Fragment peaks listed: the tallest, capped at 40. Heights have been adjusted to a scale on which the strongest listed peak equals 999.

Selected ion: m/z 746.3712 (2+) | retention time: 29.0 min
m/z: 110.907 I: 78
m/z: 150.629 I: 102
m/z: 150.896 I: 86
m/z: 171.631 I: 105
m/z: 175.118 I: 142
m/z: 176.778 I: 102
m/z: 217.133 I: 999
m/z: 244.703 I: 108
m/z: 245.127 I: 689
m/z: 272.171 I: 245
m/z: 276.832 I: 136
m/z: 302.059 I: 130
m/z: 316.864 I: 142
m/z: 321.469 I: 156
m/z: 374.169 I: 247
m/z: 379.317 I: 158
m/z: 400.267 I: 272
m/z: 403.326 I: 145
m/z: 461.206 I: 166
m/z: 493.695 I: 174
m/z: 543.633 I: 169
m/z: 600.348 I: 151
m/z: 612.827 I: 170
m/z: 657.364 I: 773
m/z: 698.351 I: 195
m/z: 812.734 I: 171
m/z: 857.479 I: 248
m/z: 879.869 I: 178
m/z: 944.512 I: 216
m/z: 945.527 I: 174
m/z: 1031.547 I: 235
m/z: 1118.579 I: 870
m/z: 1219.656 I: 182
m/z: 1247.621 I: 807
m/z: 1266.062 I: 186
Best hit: PFESSSSIGAEKPR
Confidence: very strong, 99%
Error: -5.8 ppm | Matched intensity: 67%
Peak labels:
- y1, 175.118
- y2, 272.171
- y3, 400.267
- y5, 600.348
- y6, 657.364
- y8, 857.479
- y9, 944.512
- y10, 1031.547
- y11, 1118.579
- y12, 1247.621
- b2, 245.127
- b3, 374.169
- b4, 461.206
- a2, 217.133

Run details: The material is from Homo sapiens. The peptides result from digestion with trypsin. Fragmentation technique: HCD.